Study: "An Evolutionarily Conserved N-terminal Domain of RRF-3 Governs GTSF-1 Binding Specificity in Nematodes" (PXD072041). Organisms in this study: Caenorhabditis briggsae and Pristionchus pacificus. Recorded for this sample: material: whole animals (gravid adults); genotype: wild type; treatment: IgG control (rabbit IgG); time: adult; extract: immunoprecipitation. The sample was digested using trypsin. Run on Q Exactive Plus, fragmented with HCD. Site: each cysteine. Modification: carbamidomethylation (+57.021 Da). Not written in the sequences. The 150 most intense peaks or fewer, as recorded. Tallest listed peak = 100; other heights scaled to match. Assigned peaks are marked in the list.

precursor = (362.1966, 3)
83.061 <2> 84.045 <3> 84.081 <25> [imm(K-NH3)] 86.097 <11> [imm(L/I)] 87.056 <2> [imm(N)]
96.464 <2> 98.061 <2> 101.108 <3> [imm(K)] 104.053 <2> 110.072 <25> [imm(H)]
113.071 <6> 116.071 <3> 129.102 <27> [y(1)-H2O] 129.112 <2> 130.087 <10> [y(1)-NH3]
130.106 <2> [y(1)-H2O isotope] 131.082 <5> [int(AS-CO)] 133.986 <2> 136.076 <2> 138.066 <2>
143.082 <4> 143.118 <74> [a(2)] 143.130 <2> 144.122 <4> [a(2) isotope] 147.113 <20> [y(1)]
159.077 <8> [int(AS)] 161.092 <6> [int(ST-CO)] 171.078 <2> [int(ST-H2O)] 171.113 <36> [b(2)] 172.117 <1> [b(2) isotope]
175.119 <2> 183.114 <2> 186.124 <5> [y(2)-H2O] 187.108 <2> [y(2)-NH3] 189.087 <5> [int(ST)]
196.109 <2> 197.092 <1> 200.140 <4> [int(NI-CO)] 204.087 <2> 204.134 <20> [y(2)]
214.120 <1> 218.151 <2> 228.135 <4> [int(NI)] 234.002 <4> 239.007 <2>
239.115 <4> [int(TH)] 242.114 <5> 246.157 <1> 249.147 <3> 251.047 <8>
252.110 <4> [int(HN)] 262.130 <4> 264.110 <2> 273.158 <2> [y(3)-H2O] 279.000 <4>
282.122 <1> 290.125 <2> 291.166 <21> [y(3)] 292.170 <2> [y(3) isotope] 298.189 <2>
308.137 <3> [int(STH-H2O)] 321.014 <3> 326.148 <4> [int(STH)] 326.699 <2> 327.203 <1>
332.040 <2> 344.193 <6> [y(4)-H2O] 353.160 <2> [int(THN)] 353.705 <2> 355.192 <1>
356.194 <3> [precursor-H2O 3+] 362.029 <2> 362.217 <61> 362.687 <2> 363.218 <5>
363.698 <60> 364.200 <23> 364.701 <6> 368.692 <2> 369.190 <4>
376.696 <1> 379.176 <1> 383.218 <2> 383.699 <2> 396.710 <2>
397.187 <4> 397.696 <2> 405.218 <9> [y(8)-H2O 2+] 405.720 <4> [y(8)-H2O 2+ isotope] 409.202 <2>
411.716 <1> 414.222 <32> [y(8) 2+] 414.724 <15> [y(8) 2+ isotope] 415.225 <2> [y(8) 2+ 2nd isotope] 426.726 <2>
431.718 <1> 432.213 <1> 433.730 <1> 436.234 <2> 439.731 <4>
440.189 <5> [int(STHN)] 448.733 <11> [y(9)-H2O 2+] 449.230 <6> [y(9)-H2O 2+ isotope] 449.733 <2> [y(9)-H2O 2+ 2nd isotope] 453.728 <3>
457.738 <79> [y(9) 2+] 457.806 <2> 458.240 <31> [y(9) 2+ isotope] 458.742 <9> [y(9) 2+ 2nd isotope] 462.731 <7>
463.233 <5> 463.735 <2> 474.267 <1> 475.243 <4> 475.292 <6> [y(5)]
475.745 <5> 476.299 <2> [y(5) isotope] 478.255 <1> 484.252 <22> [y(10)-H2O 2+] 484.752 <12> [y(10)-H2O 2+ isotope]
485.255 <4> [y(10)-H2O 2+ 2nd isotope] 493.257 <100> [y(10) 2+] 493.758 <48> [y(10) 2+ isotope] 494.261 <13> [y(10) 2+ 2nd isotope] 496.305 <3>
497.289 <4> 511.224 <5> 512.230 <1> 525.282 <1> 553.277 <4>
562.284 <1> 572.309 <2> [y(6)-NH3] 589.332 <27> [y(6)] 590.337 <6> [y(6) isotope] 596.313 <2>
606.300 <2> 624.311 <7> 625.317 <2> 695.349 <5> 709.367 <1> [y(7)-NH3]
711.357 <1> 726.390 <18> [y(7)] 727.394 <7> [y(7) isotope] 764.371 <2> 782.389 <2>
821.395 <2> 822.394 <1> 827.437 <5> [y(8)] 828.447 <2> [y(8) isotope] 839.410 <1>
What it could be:
1) VASTHNIASGK - confident
Modifications: none
Calculated monoisotopic mass: 1083.5673 Da
Bonds covered: 9 of 10
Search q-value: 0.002
Protein: Vdac-1 (WBGene00091110, A0A2A6BH84)
Taxon: Pristionchus pacificus